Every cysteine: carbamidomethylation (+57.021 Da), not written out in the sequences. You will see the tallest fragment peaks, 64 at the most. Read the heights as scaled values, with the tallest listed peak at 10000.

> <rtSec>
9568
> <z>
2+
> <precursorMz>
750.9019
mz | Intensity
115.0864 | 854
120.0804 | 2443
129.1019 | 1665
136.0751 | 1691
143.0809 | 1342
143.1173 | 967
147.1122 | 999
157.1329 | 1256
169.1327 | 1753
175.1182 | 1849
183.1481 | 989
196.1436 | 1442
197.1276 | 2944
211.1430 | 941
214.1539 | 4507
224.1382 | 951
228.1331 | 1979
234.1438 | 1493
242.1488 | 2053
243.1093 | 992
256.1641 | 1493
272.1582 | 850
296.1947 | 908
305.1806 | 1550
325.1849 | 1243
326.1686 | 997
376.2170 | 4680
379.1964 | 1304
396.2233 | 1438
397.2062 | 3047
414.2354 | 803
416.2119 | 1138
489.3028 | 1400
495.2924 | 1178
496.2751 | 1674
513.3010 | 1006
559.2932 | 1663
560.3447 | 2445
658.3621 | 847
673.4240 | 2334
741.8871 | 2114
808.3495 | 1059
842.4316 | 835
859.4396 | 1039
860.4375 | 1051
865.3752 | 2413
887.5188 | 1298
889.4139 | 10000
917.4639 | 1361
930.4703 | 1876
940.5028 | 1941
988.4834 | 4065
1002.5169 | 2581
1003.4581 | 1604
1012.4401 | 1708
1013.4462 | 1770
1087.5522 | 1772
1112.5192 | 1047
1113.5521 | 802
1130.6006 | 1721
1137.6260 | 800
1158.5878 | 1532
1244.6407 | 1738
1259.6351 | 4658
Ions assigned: y1 = 175.1182; y7 = 889.4139; y8 = 988.4834; y9 = 1087.5522; y10 = 1158.5878; y11 = 1259.6351; b2 = 242.1488; b4 = 414.2354; b5 = 513.3010; b2-H2O = 224.1382; b3-H2O = 325.1849; b3-NH3 = 326.1686; b4-H2O = 396.2233; b4-NH3 = 397.2062; b5-H2O = 495.2924; b5-NH3 = 496.2751; a2 = 214.1539; prec-H2O++ = 741.8871; internal VP-CO = 169.1327; internal VP = 197.1276; internal TAV = 272.1582; internal VVP = 296.1947; Y immonium = 136.0751
Sequence: QITAVVPYYGYAR
Certainty: probable
Modified residues: none
Molecular formula: C71H105N17O19
Precursor mass error: +8.0 ppm
Share of listed intensity explained: 46%
Bonds covered: 6 of 12
Measured neutral mass: 1499.789 Da
Residues whose order the peaks leave open: Q1-I2, P7-A12

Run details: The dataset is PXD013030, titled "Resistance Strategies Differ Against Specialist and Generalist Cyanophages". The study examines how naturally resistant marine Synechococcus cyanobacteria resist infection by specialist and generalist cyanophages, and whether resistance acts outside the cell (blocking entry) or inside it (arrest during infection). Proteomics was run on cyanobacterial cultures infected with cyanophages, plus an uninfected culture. Sample conditions: organism: Synechococcus; treatment: cyanophage infection. The digestion used trypsin. Spectra were acquired by HCD fragmentation; the instrument was Q Exactive.